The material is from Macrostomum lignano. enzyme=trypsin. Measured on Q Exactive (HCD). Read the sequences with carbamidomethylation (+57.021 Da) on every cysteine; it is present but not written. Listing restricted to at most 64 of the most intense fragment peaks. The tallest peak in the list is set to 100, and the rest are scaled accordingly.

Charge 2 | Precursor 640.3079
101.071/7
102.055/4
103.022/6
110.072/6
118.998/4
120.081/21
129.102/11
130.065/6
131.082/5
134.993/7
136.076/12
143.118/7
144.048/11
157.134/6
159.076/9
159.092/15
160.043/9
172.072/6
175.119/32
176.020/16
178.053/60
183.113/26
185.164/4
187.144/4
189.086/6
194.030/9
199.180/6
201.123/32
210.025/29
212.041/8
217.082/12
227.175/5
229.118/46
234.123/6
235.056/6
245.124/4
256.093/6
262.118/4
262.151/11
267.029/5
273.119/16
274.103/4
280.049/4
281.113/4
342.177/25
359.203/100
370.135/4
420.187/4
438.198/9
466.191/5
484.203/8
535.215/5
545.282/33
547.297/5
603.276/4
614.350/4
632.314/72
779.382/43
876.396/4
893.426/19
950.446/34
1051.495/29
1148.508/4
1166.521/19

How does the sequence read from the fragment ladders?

For precursor m/z 640.3079 and charge 2+: neutral mass 1278.601 Da.

The y series is read from the C-terminus and starts from water plus a proton (19.018):
y1 175.119: +156.101 = R
y2 262.151: +87.032 = S
y3 359.203: +97.052 = P
y4 545.282: +186.079 = W
y5 632.314: +87.032 = S
y6 779.382: +147.068 = F
y7 893.426: +114.044 = N
y8 950.446: +57.020 = G
y9 1051.495: +101.049 = T
y10 1166.521: +115.026 = D
Last y ion to whole peptide (MH+): 113.09 = L/I

So the match is LDTGNFSWPSR, and its mass works out to 1278.599 Da. The steps do not tell L from I, so the letters chosen there are not shown by the ladders.

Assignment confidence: 0.99
Peaks accounted for: 120.081 immonium F, 131.082 internal-TG-CO, 159.076 internal-TG, 159.092 immonium W, 172.072 internal-GN, 175.119 y1, 189.086 internal-DT-CO, 201.123 a2, 217.082 internal-DT, 229.118 b2, 234.123 internal-NF-CO, 245.124 y2-NH3, 256.093 internal-DTG-H2O, 262.118 internal-NF, 262.151 y2, 273.119 internal-TGN, 274.103 internal-DTG, 342.177 y3-NH3, 359.203 y3, 420.187 internal-TGNF, 484.203 b5-NH3, 545.282 y4, 632.314 y5, 779.382 y6, 876.396 y7-NH3, 893.426 y7, 950.446 y8, 1051.495 y9, 1148.508 y10-H2O, 1166.521 y10